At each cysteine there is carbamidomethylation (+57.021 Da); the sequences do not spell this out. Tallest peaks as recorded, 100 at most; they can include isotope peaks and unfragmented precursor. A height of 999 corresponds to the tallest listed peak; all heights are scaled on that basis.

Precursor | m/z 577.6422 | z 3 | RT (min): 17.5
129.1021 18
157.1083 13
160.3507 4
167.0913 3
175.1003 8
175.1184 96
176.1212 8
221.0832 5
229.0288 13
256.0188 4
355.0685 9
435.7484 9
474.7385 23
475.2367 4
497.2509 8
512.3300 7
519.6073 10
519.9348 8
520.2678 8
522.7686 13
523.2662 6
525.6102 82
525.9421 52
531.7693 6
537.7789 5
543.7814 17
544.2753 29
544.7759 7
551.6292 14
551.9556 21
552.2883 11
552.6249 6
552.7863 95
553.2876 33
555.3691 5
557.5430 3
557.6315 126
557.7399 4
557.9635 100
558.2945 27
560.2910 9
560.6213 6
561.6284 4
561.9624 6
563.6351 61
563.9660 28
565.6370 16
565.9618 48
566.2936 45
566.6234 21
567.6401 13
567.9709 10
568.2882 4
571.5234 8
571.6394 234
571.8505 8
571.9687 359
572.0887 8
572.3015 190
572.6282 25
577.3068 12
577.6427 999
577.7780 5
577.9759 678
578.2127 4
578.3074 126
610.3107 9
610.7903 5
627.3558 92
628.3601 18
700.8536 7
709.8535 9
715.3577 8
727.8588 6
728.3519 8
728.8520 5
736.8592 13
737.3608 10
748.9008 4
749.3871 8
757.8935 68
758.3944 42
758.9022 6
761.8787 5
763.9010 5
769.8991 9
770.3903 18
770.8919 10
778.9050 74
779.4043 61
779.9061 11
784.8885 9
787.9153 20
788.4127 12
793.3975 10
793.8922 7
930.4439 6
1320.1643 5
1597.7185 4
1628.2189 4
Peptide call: KLGGRDSRSGSPMARR
How sure: probable
Alternative assignments: n/a
Modified residues: none; Molecular formula: C68H123N29O22S; Error: -4.1 ppm; Matched intensity: 73%; Bond coverage: 6 of 15; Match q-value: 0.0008; Source protein: Myelin basic protein (MBP, P02686); Residues: 289-304; Order taken from the database: K1-L2, G3-R5, S7-R8, S9-A14
Annotated peaks: 157.1083 (y1-H2O), 175.1184 (y1), 176.1212 (y1 isotope), 435.7484 (b8 2+), 497.2509 (y14 3+), 512.3300 (b5), 543.7814 (y10-H2O 2+), 544.2753 (y10-NH3 2+), 544.7759 (y10-NH3 2+ isotope), 552.7863 (y10 2+), 553.2876 (y10 2+ isotope), 571.6394 (precursor-H2O 3+), 571.9687 (precursor-NH3 3+), 572.3015 (precursor-NH3 3+ isotope), 577.6427 (precursor 3+), 577.9759 (precursor 3+ isotope), 578.3074 (precursor 3+ 2nd isotope), 627.3558 (b6), 628.3601 (b6 isotope), 700.8536 (b14 2+), 736.8592 (y14-NH3 2+), 737.3608 (y14-NH3 2+ isotope), 769.8991 (b15-H2O 2+), 770.3903 (b15-NH3 2+), 770.8919 (b15-NH3 2+ isotope), 778.9050 (b15 2+), 779.4043 (b15 2+ isotope), 779.9061 (b15 2+ 2nd isotope), 793.3975 (y15-NH3 2+), 793.8922 (y15-NH3 2+ isotope)

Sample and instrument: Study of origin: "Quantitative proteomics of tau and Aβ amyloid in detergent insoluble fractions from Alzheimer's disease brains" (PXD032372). Taxonomy: Homo sapiens. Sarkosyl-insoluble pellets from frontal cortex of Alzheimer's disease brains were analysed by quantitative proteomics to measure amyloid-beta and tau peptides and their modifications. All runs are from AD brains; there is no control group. Conditions of this sample: material: frontal cortex; clinical group: Alzheimer's disease. Enzyme used for proteolysis: Lys-N. Fragmentation was carried out by HCD, with Orbitrap Eclipse as the instrument.